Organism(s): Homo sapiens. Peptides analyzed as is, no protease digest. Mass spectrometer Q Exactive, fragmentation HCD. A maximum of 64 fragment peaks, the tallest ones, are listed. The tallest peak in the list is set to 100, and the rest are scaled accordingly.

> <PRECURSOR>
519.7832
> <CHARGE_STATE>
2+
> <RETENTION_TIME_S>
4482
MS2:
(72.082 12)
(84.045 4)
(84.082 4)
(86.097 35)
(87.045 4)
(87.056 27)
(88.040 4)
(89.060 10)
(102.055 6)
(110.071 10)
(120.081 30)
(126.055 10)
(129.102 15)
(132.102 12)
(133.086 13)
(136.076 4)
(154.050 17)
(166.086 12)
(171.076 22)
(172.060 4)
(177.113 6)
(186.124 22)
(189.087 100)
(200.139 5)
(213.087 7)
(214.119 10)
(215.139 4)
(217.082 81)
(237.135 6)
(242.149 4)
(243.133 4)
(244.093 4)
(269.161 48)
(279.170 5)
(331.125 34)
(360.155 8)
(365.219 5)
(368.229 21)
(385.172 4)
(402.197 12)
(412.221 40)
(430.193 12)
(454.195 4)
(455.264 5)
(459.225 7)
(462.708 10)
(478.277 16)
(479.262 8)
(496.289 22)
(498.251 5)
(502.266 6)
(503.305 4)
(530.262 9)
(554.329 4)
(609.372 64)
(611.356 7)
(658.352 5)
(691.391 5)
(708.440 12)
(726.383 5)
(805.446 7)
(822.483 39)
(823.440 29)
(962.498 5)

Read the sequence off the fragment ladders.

Precursor: m/z 519.7832; charge: 2+; neutral mass: 1037.552 Da.

The y series goes from the C-terminus, and its starting value is water plus a proton (19.018):
y1 132.102: +113.084 = L/I
y2 269.161: +137.059 = H
y3 368.229: +99.068 = V
y4 496.289: +128.060 = Q
y5 609.372: +113.083 = L/I
y6 708.440: +99.068 = V
y7 822.483: +114.043 = N
The whole peptide (MH+) lies 216.08 above the last y ion, matching a gap that could be C + L/I, or D + T, or E + S

Series: b; read from: N-terminus; start: a proton (1.007):
b2 217.082: +216.075 = a gap that could be C + L/I, or D + T, or E + S
b3 331.125: +114.043 = N
b4 430.193: +99.068 = V

Reading, N- to C-terminus: {216.075}NVLQVHL (unresolved stretches are given as masses). L = Leu or Ile.

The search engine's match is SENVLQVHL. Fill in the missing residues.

The gap of 216.075 is SE, calculated 216.075.
The whole peptide comes to 1037.551 Da, against 1037.552 measured.

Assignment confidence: very strong, 99%
Ions assigned:
Imm-V: 72.082
Imm-E-H2O: 84.045
Imm-L/I: 86.097
Imm-N: 87.056
Imm-E: 102.055
Imm-H: 110.071
y1: 132.102
int. NV-CO: 186.124
a2: 189.087
int. NV: 214.119
b2: 217.082
int. VH: 237.135
int. LQ: 242.149
int. EN: 244.093
y2: 269.161
b3: 331.125
y3: 368.229
a4: 402.197
b4: 430.193
int. NVLQ: 455.264
y4-H2O: 478.277
y4-NH3: 479.262
y4: 496.289
y5: 609.372
y6: 708.440
y7: 822.483